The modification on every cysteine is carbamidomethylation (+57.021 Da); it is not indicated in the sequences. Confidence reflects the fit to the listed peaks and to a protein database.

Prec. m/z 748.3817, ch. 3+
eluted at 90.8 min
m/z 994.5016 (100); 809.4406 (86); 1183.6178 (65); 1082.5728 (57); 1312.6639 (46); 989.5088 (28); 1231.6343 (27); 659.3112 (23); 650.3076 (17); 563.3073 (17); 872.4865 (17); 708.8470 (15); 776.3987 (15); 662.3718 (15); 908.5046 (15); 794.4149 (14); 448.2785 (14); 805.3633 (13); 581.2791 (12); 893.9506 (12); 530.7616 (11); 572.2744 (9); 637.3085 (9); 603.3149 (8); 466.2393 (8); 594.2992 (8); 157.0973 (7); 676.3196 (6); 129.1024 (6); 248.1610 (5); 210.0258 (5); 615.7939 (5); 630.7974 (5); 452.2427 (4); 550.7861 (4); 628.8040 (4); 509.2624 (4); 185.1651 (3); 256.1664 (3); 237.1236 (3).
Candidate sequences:
1. (+43.01)-LVSNHSLHETSSVFVDSLTK 85%
2. something unlisted 15%
PTMs: carbamylation on the N-terminus; Elemental formula: C97H155N27O34; Calculated mass: 2242.1230 Da; Mass error: +0.1 ppm; Matched intensity: 78%; Residues whose order the peaks leave open: S3-N4, S6-L7, S17-L18, T19-K20
Interpreted peaks: a(1) = 129.1024, b(1) = 157.0973, y(2) = 248.1610, b(2) = 256.1664, y(4) = 448.2785, b(8)²⁺ = 466.2393, b(9)²⁺ = 530.7616, y(5) = 563.3073, b(10)-H2O²⁺ = 572.2744, b(10)²⁺ = 581.2791, b(5) = 594.2992, b(11)-H2O²⁺ = 615.7939, b(12)-H2O²⁺ = 659.3112, y(6) = 662.3718, b(13)-H2O²⁺ = 708.8470, b(7)-H2O = 776.3987, b(7) = 794.4149, y(7) = 809.4406, y(16)²⁺ = 893.9506, y(8) = 908.5046, y(18)²⁺ = 994.5016, y(10) = 1082.5728, y(11) = 1183.6178, y(12) = 1312.6639

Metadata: The biological material was derived from Homo sapiens. Sample conditions: clinical group: ovarian cancer metastasis; extract: ECM enrichment, urea solubilization, trypsin digest. Digestion: trypsin. Instrument used: Q Exactive.